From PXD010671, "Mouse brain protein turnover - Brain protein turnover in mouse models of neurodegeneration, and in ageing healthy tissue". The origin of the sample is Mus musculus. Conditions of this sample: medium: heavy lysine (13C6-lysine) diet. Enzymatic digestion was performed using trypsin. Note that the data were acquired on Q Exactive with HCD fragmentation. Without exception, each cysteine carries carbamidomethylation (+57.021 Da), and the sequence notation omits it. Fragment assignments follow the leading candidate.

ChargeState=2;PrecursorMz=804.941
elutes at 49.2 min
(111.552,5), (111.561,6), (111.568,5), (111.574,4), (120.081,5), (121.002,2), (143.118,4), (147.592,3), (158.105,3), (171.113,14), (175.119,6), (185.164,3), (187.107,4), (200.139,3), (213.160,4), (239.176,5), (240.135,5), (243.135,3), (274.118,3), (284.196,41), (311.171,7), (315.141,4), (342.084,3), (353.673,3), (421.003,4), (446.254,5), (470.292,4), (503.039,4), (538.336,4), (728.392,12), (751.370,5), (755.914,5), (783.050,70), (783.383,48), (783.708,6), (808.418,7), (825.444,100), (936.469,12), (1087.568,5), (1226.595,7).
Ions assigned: 728.39: y7, 825.44: y8, 1226.60: y11, 171.11: b2, 284.20: b3, 470.29: b5, 187.11: y2-NH3, 808.42: y8-NH3, 936.47: y9-NH3, 143.12: a2, 185.16: int. VI-CO, 213.16: int. VI, 243.14: int. LE, 274.12: int. SW
First choice: AVIVSWQPPLEANGK, probability 90%
Modified residues: none
Molecular formula: C74H117N19O21
Share of listed intensity explained: 49%
Bond coverage: 6 of 14
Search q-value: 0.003
Source protein: Netrin receptor DCC (Dcc, P70211)
Residues: 962-976
Species: Mus musculus
Measured neutral mass: 1607.867 Da
Order not shown by the fragments: A1-V2, W6-Q7, P9-K15